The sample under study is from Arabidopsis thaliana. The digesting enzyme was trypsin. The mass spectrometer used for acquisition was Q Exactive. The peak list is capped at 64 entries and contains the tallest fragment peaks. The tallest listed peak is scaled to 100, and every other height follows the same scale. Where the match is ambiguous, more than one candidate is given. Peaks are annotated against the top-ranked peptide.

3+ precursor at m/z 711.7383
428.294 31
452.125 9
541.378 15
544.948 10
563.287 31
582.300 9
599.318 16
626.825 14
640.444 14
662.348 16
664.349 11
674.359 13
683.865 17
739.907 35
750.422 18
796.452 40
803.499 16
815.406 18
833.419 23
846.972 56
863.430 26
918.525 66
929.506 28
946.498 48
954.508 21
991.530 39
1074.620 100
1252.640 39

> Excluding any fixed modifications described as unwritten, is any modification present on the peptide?
No modification to report.

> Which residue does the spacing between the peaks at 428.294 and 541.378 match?
gap=113.084; residue=leucine or isoleucine (L/I); residue mass=113.084

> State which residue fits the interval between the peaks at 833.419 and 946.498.
The match is leucine or isoleucine (L/I): gap 113.079, residue mass 113.084.

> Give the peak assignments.
ion	m/z
y4	428.29
y5	541.38
y6	640.44
y7	803.50
y8	918.53
y10	1074.62
b5	599.32
b7	833.42
b8	946.50
b5-17	582.30
b7-18	815.41

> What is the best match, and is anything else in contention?
NKQDLFSLLGVDYVIAPLK
P(correct): 99%

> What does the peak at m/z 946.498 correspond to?
The peak at m/z 946.498 comes from b8, that is, the first 8 residues (NKQDLFSL), charge 1+.